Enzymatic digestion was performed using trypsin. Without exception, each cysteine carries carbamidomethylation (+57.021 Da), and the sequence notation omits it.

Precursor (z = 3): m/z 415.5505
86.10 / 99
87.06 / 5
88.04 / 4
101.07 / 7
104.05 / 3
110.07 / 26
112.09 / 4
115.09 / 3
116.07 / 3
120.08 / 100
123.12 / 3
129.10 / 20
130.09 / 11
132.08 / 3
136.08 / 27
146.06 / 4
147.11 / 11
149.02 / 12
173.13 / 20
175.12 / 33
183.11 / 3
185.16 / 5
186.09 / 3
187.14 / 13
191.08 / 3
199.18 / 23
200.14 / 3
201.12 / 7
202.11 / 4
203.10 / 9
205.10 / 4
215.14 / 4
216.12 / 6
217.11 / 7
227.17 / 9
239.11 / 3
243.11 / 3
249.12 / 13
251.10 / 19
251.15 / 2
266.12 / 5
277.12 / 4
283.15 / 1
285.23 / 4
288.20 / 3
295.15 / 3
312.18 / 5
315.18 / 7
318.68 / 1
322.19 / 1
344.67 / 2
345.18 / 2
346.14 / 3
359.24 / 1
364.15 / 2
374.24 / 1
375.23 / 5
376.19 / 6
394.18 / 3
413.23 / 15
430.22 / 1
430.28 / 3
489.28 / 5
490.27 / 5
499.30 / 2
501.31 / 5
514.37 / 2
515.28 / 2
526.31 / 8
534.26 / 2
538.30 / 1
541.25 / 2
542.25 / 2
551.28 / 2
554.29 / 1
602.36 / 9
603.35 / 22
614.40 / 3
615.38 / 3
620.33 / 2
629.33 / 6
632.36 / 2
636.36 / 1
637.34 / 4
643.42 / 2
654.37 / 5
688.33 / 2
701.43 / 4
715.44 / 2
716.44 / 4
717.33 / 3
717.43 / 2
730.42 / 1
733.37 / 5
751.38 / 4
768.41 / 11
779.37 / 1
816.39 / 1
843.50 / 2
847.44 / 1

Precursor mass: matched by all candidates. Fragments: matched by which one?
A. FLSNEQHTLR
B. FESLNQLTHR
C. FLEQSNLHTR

FESLNQLTHR, option B. Matched fragment ions of the b and y series: 4 for A, 8 for B and 3 for C.

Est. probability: 0.99
Fragment matches: Imm-L/I 86.10; Imm-N 87.06; Imm-Q 101.07; Imm-H 110.07; Imm-R-17 112.09; Imm-F 120.08; internal SL-28 173.13; y1 175.12; internal SL-18 183.11; internal LT-28 187.14; internal SL 201.12; internal LT 215.14; internal TH 239.11; internal NQ 243.11; a2 249.12; b2 277.12; y2-17 295.15; y2 312.18; y5-18^2 318.68; b3-18 346.14; b3 364.15; y6-17^2 376.19; y3 413.23; y4 526.31; y5-18 636.36; y5-17 637.34; y5 654.37; y6-17 751.38; y6 768.41